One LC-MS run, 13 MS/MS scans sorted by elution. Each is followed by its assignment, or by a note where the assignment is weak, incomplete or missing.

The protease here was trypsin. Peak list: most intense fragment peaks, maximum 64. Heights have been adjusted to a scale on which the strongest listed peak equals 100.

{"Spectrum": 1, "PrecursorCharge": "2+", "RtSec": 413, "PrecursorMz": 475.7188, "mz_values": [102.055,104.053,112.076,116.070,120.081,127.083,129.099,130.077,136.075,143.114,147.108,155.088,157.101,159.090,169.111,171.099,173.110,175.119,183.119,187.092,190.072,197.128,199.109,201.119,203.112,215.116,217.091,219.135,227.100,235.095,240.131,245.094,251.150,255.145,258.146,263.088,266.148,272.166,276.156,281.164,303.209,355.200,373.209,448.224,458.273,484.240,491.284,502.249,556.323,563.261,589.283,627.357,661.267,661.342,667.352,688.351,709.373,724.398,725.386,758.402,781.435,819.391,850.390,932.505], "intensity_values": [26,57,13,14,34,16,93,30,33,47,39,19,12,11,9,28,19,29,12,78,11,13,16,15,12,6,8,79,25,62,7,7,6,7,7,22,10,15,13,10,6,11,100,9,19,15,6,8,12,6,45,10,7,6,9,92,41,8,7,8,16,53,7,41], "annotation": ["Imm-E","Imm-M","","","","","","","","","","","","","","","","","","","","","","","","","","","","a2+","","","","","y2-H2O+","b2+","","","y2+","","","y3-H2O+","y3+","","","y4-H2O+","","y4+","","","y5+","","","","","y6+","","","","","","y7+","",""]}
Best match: MMVSEPEK, probability 99%
Mods: none
Elemental formula: C39H67N9O14S2
Calculated monoisotopic mass: 949.4249 Da
Precursor error: -1.9 ppm

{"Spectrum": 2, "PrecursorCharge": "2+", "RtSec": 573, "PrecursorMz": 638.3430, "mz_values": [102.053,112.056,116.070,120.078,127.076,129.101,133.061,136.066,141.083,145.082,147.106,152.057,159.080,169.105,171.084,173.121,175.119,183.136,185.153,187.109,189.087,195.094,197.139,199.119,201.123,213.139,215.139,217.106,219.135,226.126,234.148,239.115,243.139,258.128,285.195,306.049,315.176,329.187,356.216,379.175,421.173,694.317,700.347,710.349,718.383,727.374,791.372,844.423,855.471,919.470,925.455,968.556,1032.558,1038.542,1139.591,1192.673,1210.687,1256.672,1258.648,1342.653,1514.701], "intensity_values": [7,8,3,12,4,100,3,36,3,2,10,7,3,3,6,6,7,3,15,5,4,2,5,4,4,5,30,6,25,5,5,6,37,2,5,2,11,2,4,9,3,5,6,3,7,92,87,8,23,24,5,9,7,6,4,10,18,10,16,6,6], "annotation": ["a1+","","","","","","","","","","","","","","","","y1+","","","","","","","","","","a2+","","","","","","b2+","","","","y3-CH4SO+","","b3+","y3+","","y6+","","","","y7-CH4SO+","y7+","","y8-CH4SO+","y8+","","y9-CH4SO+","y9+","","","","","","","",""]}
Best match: EIIKPSIDGM(ox)R with an M+1 precursor, probability 99%
Mods: oxidation on M10
Elemental formula: C54H95N15O18S
Calculated monoisotopic mass: 1273.6700 Da

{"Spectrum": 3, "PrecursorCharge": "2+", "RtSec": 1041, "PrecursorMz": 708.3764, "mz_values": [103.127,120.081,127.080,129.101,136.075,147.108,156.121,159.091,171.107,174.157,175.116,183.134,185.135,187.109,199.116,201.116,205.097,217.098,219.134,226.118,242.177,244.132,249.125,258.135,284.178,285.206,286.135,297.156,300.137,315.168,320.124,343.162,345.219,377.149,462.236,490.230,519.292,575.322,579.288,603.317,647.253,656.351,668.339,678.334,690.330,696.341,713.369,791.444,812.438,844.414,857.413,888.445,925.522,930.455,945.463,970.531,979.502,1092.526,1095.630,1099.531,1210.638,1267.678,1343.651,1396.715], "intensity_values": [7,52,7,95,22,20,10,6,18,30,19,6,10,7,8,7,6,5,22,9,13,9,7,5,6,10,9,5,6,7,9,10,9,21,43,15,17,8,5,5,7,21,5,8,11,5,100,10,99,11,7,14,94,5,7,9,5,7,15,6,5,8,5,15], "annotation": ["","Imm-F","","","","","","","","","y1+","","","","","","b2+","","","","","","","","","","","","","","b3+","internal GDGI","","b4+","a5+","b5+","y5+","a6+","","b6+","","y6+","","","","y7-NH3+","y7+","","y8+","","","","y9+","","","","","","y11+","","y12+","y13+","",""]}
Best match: FGDGIIVGHGSTVR with an M+1 precursor, probability 99%
Mods: none
Elemental formula: C62H99N19O19
Calculated monoisotopic mass: 1413.7365 Da

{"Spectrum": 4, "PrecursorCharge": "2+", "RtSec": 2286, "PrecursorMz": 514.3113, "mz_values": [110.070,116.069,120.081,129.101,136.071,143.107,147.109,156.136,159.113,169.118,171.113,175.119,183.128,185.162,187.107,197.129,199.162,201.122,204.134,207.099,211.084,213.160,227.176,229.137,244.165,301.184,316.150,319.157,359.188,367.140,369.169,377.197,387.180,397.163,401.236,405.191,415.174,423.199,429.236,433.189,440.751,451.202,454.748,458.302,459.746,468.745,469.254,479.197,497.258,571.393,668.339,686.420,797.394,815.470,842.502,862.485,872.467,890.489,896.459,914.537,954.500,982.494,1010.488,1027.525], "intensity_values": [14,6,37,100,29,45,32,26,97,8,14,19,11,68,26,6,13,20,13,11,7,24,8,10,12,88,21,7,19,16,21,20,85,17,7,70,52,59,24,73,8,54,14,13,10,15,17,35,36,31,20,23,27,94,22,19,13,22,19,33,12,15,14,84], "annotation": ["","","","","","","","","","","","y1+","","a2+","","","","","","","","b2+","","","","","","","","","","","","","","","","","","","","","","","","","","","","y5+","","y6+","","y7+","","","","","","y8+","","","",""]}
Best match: IVEDLGIIR, probability 95%
Mods: none
Elemental formula: C46H82N12O14
Calculated monoisotopic mass: 1026.6073 Da
Precursor error: +0.7 ppm

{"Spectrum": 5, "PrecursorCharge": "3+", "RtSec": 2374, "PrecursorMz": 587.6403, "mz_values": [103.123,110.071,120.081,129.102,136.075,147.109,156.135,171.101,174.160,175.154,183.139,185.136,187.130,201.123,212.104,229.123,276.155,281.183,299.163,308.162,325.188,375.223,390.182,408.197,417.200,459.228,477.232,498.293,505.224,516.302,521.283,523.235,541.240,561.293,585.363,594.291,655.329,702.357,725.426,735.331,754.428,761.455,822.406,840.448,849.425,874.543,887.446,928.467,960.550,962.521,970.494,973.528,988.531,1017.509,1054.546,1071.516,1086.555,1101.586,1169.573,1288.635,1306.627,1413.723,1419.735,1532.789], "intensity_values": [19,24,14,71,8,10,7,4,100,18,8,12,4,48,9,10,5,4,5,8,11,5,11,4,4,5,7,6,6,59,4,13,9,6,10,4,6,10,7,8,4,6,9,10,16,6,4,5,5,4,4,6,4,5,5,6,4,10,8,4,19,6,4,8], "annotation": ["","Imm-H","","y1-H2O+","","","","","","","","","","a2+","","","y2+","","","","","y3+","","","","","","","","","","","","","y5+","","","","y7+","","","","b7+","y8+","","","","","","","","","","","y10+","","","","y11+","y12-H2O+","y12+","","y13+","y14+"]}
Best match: DILLHDDVDGT(-h2o)PLVEK, probability 75%; or DILLHDDVD(-h2o)GTPLVEK, probability 15%
Positional isomers that this scan does not fully resolve.

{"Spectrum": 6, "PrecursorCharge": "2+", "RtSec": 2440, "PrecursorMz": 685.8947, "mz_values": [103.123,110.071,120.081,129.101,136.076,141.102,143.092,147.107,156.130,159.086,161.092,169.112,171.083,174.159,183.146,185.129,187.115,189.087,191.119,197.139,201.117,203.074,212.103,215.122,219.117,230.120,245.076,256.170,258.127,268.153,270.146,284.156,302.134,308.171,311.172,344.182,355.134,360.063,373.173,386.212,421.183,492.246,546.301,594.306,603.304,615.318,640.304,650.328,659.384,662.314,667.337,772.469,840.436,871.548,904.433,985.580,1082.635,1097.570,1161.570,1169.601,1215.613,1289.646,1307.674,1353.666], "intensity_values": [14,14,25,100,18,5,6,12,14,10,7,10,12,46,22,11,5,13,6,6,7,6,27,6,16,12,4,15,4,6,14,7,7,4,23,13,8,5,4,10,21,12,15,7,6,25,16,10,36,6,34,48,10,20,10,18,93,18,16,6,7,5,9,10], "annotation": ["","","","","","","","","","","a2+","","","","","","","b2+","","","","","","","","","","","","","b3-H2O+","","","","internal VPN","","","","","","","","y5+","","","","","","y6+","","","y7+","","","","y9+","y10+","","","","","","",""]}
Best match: STVPNVIINGISR with an M+1 precursor, probability 99%
Mods: none
Elemental formula: C59H104N18O19
Calculated monoisotopic mass: 1368.7725 Da

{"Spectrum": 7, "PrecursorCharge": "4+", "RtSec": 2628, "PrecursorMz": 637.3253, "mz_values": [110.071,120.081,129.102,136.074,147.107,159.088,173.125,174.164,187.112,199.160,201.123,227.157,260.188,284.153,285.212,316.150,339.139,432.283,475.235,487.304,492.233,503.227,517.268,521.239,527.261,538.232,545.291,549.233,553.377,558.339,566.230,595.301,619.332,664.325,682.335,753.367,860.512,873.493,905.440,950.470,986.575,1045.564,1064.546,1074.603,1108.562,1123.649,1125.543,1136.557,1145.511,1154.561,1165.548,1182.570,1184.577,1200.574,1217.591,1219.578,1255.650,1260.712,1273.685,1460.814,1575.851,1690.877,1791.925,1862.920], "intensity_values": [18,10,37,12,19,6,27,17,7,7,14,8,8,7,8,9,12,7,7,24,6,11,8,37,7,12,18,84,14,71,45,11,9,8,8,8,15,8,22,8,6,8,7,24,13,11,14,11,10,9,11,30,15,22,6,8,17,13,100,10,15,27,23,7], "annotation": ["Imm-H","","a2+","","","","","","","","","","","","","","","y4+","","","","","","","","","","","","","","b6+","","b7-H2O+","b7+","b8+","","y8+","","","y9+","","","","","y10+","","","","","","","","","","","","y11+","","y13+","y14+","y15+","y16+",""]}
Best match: VGHMGISATDDSLHHIDNVLTAIK with an M+2 precursor, probability 90%
Mods: none
Elemental formula: C109H178N32O36S
Calculated monoisotopic mass: 2543.2802 Da

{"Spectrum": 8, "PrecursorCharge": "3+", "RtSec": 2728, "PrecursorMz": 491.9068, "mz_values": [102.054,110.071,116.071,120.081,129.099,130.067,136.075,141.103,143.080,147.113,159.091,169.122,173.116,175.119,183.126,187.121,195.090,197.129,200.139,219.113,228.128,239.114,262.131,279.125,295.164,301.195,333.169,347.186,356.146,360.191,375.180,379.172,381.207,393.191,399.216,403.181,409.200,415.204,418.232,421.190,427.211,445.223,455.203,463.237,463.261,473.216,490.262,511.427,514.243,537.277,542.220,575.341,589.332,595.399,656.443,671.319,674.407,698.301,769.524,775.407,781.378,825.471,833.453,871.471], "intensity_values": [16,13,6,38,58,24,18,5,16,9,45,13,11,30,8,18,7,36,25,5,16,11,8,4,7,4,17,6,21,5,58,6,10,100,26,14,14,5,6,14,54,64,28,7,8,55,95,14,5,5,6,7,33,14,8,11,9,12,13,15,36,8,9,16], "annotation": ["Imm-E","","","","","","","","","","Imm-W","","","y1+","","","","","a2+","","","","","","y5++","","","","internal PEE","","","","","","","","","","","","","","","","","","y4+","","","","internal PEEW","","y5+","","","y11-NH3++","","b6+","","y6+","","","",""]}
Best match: NLDPEEWVVSER with an M+1 precursor, probability 60%

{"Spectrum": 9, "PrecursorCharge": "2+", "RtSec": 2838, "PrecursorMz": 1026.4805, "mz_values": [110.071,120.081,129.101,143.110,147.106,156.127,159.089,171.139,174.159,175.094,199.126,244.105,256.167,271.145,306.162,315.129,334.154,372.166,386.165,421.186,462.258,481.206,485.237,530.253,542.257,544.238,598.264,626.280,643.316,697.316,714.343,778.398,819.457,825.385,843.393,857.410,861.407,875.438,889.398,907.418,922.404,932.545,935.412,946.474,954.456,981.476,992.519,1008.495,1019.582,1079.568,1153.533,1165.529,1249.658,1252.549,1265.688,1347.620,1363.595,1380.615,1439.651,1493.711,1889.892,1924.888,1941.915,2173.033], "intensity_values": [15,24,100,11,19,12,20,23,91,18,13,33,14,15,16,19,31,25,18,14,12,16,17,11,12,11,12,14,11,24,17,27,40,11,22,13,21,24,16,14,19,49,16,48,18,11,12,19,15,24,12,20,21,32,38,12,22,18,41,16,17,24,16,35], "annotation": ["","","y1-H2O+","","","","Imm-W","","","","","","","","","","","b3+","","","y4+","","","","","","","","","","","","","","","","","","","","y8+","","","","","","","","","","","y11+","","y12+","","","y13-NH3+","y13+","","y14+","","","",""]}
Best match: WANWLQSGSVSDEELSDK with an M+1 precursor, probability 90%
Mods: none
Elemental formula: C89H131N23O33
Calculated monoisotopic mass: 2049.9280 Da

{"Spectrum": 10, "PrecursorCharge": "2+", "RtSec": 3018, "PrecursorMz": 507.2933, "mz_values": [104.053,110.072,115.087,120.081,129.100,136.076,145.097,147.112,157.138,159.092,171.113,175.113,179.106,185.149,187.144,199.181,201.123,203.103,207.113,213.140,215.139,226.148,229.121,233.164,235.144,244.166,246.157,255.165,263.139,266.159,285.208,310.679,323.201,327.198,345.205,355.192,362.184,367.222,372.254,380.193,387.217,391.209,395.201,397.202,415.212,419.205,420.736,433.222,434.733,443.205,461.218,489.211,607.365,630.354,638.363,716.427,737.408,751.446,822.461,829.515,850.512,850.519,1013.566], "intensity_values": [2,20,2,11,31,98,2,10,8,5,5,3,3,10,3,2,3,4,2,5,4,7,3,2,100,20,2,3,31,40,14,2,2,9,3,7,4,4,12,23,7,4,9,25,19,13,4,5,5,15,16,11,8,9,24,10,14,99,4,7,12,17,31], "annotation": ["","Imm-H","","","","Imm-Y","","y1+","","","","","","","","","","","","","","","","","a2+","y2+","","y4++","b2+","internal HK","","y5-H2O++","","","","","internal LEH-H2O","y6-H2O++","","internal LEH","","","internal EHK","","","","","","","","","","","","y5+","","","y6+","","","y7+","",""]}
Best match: YVLEHKPK, probability 99%
Mods: none
Elemental formula: C48H76N12O12
Calculated monoisotopic mass: 1012.5706 Da
Precursor error: +1.5 ppm

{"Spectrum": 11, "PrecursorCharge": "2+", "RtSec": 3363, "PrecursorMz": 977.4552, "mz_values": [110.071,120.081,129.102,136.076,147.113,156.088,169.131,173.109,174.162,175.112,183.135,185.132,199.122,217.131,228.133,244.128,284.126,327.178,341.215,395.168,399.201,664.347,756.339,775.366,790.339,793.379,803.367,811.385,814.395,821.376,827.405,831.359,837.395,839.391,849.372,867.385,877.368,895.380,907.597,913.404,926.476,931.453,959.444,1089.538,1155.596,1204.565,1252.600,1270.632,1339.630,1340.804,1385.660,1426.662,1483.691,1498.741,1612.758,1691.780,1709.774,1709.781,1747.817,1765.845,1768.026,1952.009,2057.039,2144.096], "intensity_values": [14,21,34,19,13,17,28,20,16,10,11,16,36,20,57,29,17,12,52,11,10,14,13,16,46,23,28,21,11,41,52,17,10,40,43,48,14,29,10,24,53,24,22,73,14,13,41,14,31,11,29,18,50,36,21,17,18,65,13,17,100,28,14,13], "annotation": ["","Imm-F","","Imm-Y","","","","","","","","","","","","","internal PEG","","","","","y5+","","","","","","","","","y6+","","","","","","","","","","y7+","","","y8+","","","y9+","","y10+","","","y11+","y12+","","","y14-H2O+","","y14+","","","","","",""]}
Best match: LMPEGSSYYVYNDIFR, probability 99%
Mods: none
Elemental formula: C90H128N20O27S
Calculated monoisotopic mass: 1952.8978 Da
Precursor error: -1.0 ppm

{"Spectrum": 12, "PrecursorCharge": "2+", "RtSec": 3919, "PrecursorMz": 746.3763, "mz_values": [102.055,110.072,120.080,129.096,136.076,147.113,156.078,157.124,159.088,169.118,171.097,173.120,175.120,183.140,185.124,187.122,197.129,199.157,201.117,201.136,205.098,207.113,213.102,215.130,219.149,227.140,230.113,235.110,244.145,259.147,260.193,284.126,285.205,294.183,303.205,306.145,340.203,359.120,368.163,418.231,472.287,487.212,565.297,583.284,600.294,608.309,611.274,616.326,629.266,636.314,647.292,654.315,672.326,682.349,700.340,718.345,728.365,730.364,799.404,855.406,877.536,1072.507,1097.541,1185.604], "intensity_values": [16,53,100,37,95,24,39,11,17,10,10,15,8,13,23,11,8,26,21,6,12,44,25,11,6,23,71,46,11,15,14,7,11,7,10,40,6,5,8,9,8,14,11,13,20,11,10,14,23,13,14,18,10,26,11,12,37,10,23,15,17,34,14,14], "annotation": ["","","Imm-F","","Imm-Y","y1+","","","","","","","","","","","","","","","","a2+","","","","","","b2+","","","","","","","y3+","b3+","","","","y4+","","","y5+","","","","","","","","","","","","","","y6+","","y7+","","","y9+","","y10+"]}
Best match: SFALSWAYFDGVK with an M+1 precursor, probability 90%
Mods: none
Elemental formula: C73H99N15O19
Calculated monoisotopic mass: 1489.7242 Da

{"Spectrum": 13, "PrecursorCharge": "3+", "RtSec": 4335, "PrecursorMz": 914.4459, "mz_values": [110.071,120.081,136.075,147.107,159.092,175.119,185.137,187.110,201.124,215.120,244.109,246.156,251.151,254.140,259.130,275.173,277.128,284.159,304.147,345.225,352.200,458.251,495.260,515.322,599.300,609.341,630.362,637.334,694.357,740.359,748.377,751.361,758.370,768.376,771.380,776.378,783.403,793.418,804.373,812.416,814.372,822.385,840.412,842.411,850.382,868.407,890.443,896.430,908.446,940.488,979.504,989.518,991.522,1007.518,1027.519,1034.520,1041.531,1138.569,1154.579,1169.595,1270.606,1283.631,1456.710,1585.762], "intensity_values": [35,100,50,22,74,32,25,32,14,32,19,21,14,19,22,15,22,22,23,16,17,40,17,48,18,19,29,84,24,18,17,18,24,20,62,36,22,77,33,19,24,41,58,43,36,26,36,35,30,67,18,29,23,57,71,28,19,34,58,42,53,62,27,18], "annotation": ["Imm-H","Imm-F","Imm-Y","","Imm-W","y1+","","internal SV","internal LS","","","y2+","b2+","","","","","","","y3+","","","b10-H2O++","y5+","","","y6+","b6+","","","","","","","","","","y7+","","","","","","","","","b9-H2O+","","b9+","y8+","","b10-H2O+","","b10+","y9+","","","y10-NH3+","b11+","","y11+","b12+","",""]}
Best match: HLSGELPSSVFEWDQSFYDGLVAR with an M+2 precursor, probability 99%
Mods: none
Elemental formula: C125H179N31O39
Calculated monoisotopic mass: 2738.2976 Da